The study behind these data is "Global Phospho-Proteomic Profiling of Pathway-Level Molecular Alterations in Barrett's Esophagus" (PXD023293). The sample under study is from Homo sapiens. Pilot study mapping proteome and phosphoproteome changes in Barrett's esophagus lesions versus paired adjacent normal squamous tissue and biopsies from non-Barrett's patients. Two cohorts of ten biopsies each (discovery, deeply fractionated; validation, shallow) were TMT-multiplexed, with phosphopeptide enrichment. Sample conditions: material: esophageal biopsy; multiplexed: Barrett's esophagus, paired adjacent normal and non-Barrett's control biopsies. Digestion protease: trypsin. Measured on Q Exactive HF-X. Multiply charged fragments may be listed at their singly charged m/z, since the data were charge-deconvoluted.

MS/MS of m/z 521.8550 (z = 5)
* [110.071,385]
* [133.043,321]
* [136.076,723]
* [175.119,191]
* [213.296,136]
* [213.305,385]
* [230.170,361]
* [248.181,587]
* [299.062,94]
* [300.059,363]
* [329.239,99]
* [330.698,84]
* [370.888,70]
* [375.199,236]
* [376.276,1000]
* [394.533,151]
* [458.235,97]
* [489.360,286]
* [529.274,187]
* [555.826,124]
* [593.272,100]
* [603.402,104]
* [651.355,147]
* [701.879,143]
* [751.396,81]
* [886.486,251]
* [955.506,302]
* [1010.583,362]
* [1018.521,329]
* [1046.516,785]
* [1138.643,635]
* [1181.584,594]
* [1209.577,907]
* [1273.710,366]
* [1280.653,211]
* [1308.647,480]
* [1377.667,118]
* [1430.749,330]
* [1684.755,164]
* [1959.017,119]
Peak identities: imm H = 110.07; imm C(cam) = 133.04; imm Y = 136.08; intact tag = 230.17; b3(2+) = 330.70; y1 = 376.28; y2 = 489.36; y3 = 603.40; b5 = 886.49; y7-H2O = 1018.52; b6 = 1046.52; a7 = 1181.58; b7 = 1209.58; a8 = 1280.65; b8 = 1308.65; b11 = 1684.76
Ranked matches:
* (tmt)-HRHPEC(cam)YVC(cam)TDC(cam)GTNLK(tmt) 0.99
Modified residues: a TMT 6/10/11-plex tag on the N-terminus, carbamidomethylation on C6, carbamidomethylation on C9, carbamidomethylation on C12 and a TMT 6/10/11-plex tag on K17
Calculated monoisotopic mass: 2604.2401 Da
Intensity explained: 56%
Measured neutral mass: 2604.239 Da